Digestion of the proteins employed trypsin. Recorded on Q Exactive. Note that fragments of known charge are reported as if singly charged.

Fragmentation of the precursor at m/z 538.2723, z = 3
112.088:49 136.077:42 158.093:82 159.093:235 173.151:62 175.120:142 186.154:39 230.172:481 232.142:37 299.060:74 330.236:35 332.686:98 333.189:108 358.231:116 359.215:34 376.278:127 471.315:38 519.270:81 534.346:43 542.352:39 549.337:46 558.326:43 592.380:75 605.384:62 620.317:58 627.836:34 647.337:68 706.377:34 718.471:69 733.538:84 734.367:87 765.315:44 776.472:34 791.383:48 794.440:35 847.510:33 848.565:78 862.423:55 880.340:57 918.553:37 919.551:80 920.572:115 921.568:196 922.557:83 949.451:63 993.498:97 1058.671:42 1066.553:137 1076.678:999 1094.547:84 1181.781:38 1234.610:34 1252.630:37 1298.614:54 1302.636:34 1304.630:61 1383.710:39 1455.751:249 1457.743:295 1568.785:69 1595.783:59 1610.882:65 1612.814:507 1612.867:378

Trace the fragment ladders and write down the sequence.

The precursor at m/z 538.2723 with charge 3+ has a neutral mass of 1611.795 Da.

Reading from the C-terminal end, the y series starts at water plus a proton (19.018):
y1 175.120: +156.102 = R
y2 232.142: +57.022 = G
y3 333.189: +101.047 = T
y4 519.270: +186.081 = W
y5 620.317: +101.047 = T
y6 734.367: +114.050 = N
y7 791.383: +57.016 = G
y8 862.423: +71.040 = A
y9 949.451: +87.028 = S
From the final y ion to the whole peptide (MH+): 663.35 = an unread stretch

b fragments, read from the N-terminus, starting with one proton (1.007):
b2 549.337: +548.330 = a gap, perhaps R + Y, after taking off the terminal +229.16
b 993.498: +444.161 = an unread stretch
b 1094.547: +101.049 = T

The complement of y 949.451 lies 115.02 from b 549.337: D

Putting the steps together: [548.330]DSAGNTWTGR. This is not a full sequence.

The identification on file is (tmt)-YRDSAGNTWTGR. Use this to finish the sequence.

The gap of 548.330 is (tmt)-YR, calculated 548.327.
The peptide's calculated mass is 1611.796 Da.

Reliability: firm
What each peak is:
1612.814  precursor
230.172  whole tag
159.093  imm W
175.120  y1
1066.553  a8
333.189  y3
332.686  b3++
993.498  b7
734.367  y6
1094.547  b8
158.093  y1-NH3
519.270  y4
647.337  b3-NH3
949.451  y9
620.317  y5
862.423  y8
112.088  imm R-NH3
791.383  y7
549.337  b2
136.077  imm Y
232.142  y2